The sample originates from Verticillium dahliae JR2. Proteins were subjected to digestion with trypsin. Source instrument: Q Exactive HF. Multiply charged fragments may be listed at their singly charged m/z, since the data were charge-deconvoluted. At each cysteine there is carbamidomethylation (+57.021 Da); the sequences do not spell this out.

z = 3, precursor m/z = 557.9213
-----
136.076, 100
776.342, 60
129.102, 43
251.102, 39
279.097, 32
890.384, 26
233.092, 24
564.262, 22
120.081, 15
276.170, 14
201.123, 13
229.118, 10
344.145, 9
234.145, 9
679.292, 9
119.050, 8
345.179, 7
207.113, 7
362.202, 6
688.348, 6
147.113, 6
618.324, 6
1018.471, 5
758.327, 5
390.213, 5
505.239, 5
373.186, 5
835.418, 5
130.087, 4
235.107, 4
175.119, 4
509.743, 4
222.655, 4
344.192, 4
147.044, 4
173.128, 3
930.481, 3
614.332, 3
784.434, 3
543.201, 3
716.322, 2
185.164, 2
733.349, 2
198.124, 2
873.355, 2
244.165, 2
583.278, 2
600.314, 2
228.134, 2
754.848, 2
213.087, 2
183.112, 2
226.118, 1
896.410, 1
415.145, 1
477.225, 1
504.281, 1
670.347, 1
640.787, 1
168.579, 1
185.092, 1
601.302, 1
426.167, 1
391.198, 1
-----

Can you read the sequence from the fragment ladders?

Precursor record: m/z 557.9213 | charge 3+ | neutral mass 1670.742 Da.

The y series goes from the C-terminus, and its starting value is water plus a proton (19.018):
y1 147.113: +128.095 = K
y2 234.145: +87.032 = S
y3 362.202: +128.057 = Q
y4 477.225: +115.023 = D
y5 564.262: +87.037 = S
y6 679.292: +115.030 = D
y7 776.342: +97.050 = P
y8 890.384: +114.042 = N
y9 1018.471: +128.087 = K
The last y ion falls 653.28 short of MH+, which corresponds to an unresolved gap

b series | from N-terminus | start H+ (1.007):
b2 279.097: +278.090 = a gap that fits D + Y, or F + M, or M + M(+15.99) (order open)
b(n) 896.410: +617.313 = an unresolved gap

Between the cleavages of b 279.097 and y 1018.471, by the precursor mass: 375.19 = an unresolved gap

Sequence with mass gaps: [gap 278.090][gap 375.19]KNPDSDQSK.

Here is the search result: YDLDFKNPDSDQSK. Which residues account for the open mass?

YD weighs 278.090, for the gap of 278.090.
LDF weighs 375.179, for the gap of 375.19.
Calculated mass 1670.742 Da; observed 1670.742 Da.

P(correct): 99%
What each peak is:
- 147.11: y1
- 234.15: y2
- 362.20: y3
- 477.23: y4
- 564.26: y5
- 679.29: y6
- 776.34: y7
- 890.38: y8
- 1018.47: y9
- 509.74: y9(2+)
- 583.28: y10(2+)
- 640.79: y11(2+)
- 754.85: y13(2+)
- 279.10: b2
- 896.41: b7
- 129.10: y1-18
- 130.09: y1-17
- 344.19: y3-18
- 345.18: y3-17
- 758.33: y7-18
- 873.36: y8-17
- 251.10: a2
- 185.09: int. PD-28
- 201.12: int. DL-28
- 213.09: int. PD
- 229.12: int. DL
- 276.17: int. FK
- 344.15: int. DLD
- 390.21: int. FKN
- 391.20: int. DFK
- 415.15: int. PDSD
- 504.28: int. LDFK
- 505.24: int. DFKN
- 543.20: int. PDSDQ
- 120.08: Imm-F
- 136.08: Imm-Y